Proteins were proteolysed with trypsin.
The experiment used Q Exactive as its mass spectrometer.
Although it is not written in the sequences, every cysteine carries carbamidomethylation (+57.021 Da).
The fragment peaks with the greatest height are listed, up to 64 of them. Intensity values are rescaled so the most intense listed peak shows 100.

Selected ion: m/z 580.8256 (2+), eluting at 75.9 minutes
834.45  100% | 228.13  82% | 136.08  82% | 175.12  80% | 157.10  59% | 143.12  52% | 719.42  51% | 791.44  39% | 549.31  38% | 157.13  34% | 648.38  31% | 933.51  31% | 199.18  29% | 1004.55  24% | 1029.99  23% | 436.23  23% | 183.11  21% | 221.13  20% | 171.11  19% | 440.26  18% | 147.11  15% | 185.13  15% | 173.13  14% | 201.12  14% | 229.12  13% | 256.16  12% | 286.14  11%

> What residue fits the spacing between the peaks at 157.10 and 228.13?
The residue matching the gap of 71.03 is alanine (A), residue mass 71.04.

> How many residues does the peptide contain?
It contains 12 residues.

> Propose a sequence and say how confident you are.
  GVAVDAVLFGGR [99%]

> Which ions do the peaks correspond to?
[(143.12, "int(VA-CO)"), (157.10, "b2"), (171.11, "int(VA)"), (175.12, "y1"), (228.13, "b3"), (286.14, "int(AVD)"), (436.23, "y4"), (549.31, "y5"), (648.38, "y6"), (719.42, "y7"), (834.45, "y8"), (933.51, "y9"), (1004.55, "y10")]